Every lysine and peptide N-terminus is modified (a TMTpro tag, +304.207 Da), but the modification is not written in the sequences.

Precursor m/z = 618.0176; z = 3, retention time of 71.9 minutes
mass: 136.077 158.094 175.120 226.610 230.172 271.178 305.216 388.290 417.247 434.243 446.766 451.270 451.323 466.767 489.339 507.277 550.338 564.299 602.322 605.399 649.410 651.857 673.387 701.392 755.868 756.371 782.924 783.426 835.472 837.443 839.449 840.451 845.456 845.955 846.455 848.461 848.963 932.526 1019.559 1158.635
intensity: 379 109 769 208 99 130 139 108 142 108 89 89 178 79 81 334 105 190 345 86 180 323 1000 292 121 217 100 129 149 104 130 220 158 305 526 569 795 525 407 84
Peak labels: [(175.120, "y1+"), (451.270, "y3+"), (550.338, "y4+"), (649.410, "y5+"), (835.472, "y7+"), (932.526, "y8+"), (466.767, "y8++"), (1019.559, "y9+"), (673.387, "y12++"), (507.277, "b2+"), (564.299, "b3+"), (417.247, "b5++"), (602.322, "b9++"), (651.857, "b10++"), (701.392, "b11++"), (782.924, "b12++"), (158.094, "y1-NH3+"), (271.178, "y2-NH3+"), (434.243, "y3-NH3+"), (1158.635, "y10-NH3+"), (136.077, "immonium Y"), (305.216, "intact tag"), (783.426, "b12++ 13C")]
Proposed sequence: SDGLRSPGEVVYLR
ID confidence: 99%
Alternative assignments: none in contention
Modified residues: only the fixed ones
Molecular formula: C75[13C]7H135N21[15N]2O25
Monoisotopic mass: 1851.0175 Da
Bonds covered: 10 of 13
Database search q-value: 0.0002
Measured neutral mass: 1851.031 Da
Stretches of unproven order: S1-D2, L4-R5, G8-E9

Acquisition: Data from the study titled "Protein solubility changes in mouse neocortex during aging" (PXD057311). The sample comes from Mus musculus. The study examines how protein solubility changes in mouse neocortex during aging, profiling the insoluble proteome (insolubilome) as a readout of proteostasis. Neocortex tissue fractions from mice of different ages were labelled with 18-plex TMT, pooled and fractionated, so every run contains all conditions. Conditions of this sample: run type: fraction series; material: neocortex; fraction: basic pH fraction 64. Proteolysis was carried out with trypsin. Data were collected with HCD fragmentation on Orbitrap Exploris 480.